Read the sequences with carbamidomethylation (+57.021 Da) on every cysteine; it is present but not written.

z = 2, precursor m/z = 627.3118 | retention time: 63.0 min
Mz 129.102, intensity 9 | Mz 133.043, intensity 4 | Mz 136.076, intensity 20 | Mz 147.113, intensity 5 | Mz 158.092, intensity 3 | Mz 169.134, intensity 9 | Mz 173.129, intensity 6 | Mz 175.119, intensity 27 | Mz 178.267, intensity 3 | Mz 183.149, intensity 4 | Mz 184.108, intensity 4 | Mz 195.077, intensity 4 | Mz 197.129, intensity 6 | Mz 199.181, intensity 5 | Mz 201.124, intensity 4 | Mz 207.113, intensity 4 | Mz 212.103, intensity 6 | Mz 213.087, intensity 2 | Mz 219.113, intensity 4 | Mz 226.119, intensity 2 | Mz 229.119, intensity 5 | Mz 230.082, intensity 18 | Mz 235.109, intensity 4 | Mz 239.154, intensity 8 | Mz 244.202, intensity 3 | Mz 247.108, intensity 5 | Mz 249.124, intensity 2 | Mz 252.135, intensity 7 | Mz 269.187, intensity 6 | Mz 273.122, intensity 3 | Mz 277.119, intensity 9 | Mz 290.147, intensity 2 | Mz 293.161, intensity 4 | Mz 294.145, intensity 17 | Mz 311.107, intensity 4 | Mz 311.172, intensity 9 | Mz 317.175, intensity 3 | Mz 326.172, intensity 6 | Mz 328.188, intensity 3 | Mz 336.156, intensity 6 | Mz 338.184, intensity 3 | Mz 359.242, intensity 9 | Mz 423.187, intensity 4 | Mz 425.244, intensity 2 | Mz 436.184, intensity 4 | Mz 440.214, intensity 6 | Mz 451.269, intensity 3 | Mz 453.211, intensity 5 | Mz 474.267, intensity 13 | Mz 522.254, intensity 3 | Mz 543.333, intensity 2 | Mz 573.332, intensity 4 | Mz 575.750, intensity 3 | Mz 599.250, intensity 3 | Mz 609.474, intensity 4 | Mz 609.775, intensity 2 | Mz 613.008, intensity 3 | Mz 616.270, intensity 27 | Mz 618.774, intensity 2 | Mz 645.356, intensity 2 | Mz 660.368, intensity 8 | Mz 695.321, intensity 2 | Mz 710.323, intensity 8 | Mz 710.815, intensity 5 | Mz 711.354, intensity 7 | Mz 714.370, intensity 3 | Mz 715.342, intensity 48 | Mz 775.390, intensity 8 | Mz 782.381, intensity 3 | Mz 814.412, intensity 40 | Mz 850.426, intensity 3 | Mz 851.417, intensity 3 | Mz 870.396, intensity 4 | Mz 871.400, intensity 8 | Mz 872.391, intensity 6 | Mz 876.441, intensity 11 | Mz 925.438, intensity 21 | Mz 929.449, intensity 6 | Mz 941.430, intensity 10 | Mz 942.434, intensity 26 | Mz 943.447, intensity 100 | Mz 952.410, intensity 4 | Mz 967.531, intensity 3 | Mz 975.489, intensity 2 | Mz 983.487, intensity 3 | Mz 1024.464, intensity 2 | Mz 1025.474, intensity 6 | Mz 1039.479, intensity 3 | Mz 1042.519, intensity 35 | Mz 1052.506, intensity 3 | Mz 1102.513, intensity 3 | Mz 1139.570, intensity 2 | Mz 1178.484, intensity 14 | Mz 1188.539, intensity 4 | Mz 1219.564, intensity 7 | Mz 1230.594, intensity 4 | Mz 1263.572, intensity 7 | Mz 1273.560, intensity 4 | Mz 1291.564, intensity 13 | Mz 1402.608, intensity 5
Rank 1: NPVEVVYYDR
Posterior probability: 0.99
Alternative assignments: none
Chemical formula: C57H84N14O18; Monoisotopic mass: 1252.6088 Da; Precursor error: +0.2 ppm; Bonds covered: 9 of 9; Protein: Cytidyltransferase-like domain-containing protein (g.19888, A0A1B6GVX8); Order not shown by the fragments: none
Marked peaks:
136.076: Y immonium
158.092: y1-NH3
169.134: internal PV-CO
175.119: y1
184.108: a2
195.077: b2-NH3
197.129: internal PV
201.124: internal VE-CO
212.103: b2
229.119: internal VE
273.122: y2-NH3
290.147: y2
293.161: b3-H2O
294.145: b3-NH3
311.172: b3
326.172: internal PVE
328.188: internal VEV
423.187: b4-NH3
436.184: y3-NH3
440.214: b4
453.211: y3
522.254: b5-NH3
599.250: y4-NH3
616.270: y4
715.342: y5
814.412: y6
925.438: y7-H2O
943.447: y7
1042.519: y8
1139.570: y9

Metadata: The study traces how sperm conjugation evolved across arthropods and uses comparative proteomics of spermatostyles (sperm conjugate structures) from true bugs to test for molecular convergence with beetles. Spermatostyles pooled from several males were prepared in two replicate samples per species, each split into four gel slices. Recorded for this sample: organism: Cuerna striata; material: spermatostyles (pooled from several males); extract: SDS-PAGE gel slice, in-gel tryptic digest; fraction: gel slice 2. Proteins were proteolysed with trypsin. The mass spectrometer was Orbitrap Fusion Lumos.